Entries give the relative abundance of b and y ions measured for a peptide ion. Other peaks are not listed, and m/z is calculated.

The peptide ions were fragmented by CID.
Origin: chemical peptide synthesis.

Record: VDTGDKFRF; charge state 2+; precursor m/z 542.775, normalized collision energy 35
166.086 2 y1
215.103 2 b2
316.150 1 b3
322.187 2 y2
356.692 1 y5²⁺
385.203 3 y6²⁺
435.727 100 y7²⁺
460.235 12 b8²⁺
469.256 19 y3
488.199 3 b5
493.241 18 y8²⁺
597.351 8 y4
712.378 2 y5
769.399 5 y6
870.447 5 y7

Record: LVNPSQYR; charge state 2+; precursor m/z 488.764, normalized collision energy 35
213.160 29 b2
325.666 2 y5²⁺
327.203 32 b3
338.182 3 y2
382.688 65 y6²⁺
432.222 2 y7²⁺
466.241 2 y3
553.273 2 y4
639.346 2 b6
650.326 64 y5
764.369 100 y6

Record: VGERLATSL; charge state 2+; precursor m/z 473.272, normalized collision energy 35
157.097 4 b2
219.134 66 y2
286.140 5 b3
313.685 1 b6²⁺
320.182 37 y3
364.208 5 b7²⁺
391.219 7 y4
395.227 1 y7²⁺
407.725 32 b8²⁺
423.738 5 y8²⁺
442.241 28 b4
504.303 4 y5
555.325 20 b5
626.362 100 b6
660.404 9 y6
727.410 100 b7
789.446 11 y7
814.442 49 b8
846.468 15 y8

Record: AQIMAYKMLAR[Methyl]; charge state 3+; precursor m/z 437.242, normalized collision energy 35
187.132 1 y3²⁺
189.135 1 y1
200.103 17 b2
252.652 1 y4²⁺
260.172 3 y2
313.187 4 b3
316.699 2 y5²⁺
373.256 13 y3
398.231 2 y6²⁺
403.715 2 b7²⁺
499.270 33 y8²⁺
504.296 4 y4
555.812 100 y9²⁺
619.841 6 y10²⁺
678.328 1 b6

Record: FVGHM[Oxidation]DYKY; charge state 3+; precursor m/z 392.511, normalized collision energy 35
182.081 2 y1
247.144 9 b2
368.155 2 y5²⁺
433.679 4 b7²⁺
465.195 100 y7²⁺
473.239 3 y3
514.729 11 y8²⁺

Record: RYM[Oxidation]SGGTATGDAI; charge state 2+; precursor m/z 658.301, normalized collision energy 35
203.139 2 y2
375.187 3 y4
385.169 1 b7²⁺
467.207 6 b3
471.211 5 b9²⁺
476.235 18 y5
499.722 3 b10²⁺
547.272 11 y6
554.239 3 b4
557.235 32 b11²⁺
592.754 100 b12²⁺
611.261 14 b5
648.320 9 y7
705.341 3 y8
762.363 4 y9
769.330 13 b7
840.367 36 b8
849.395 6 y10
941.415 26 b9
998.436 4 b10
1113.463 14 b11
1184.500 5 b12

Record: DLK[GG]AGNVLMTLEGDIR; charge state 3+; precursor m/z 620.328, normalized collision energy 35
229.118 4 b2
271.650 2 b4²⁺
288.203 32 y2
351.693 3 y6²⁺
357.182 1 b6²⁺
402.217 7 y7²⁺
403.230 11 y3
406.717 3 b7²⁺
460.251 70 y4
463.259 15 b8²⁺
467.737 10 y8²⁺
471.256 21 b3
524.279 9 y9²⁺
528.779 11 b9²⁺
542.293 9 b4
573.813 4 y10²⁺
579.303 18 b10²⁺
589.294 100 y5
599.315 5 b5
630.834 1 y11²⁺
635.845 31 b11²⁺
659.345 7 y12²⁺
694.864 12 y13²⁺
700.366 38 b12²⁺
702.378 22 y6
713.358 5 b6
728.877 5 b13²⁺
786.390 15 b14²⁺
803.426 26 y7
812.426 14 b7
815.933 21 y14²⁺
842.932 10 b15²⁺
925.510 13 b8
934.466 17 y8
1047.550 2 y9
1056.551 7 b9
1157.598 3 b10

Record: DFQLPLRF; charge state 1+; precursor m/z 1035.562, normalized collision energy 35
391.161 1 b3
532.324 3 y4
645.408 2 y5
773.467 9 y6
870.483 8 b7
920.535 100 y7

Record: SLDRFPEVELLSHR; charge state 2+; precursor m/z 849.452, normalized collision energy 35
312.178 4 y2
316.150 2 b3
399.210 7 y3
472.251 28 b4
512.294 5 y4
537.267 1 b9²⁺
540.296 4 y9²⁺
593.809 3 b10²⁺
613.830 3 y10²⁺
619.320 15 b5
625.378 44 y5
650.351 1 b11²⁺
691.881 100 y11²⁺
693.867 4 b12²⁺
716.373 5 b6
749.394 11 y12²⁺
754.421 13 y6
762.396 6 b13²⁺
805.936 5 y13²⁺
845.415 2 b7
853.489 9 y7
944.484 6 b8
982.532 4 y8
1073.526 36 b9
1079.584 75 y9
1186.610 7 b10
1226.653 36 y10
1299.694 14 b11
1386.726 12 b12
1497.781 2 y12
1523.785 32 b13

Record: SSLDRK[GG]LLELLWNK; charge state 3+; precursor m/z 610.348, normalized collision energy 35
175.071 2 b2
261.156 8 y2
337.205 1 y5²⁺
401.214 7 b6²⁺
403.182 5 b4
447.235 68 y3
457.756 46 b7²⁺
458.269 27 y7²⁺
514.298 100 b8²⁺
514.811 31 y8²⁺
559.283 7 b5
560.319 66 y4
578.820 70 b9²⁺
635.362 58 b10²⁺
635.880 41 y9²⁺
673.403 54 y5
691.904 75 b11²⁺
713.930 13 y10²⁺
771.444 19 y11²⁺
784.943 40 b12²⁺
801.421 8 b6
802.446 88 y6
827.986 34 y12²⁺
841.965 29 b13²⁺
871.502 4 y13²⁺
914.505 14 b7
915.530 54 y7
1027.589 6 b8
1028.614 7 y8
1156.632 1 b9
1269.716 1 b10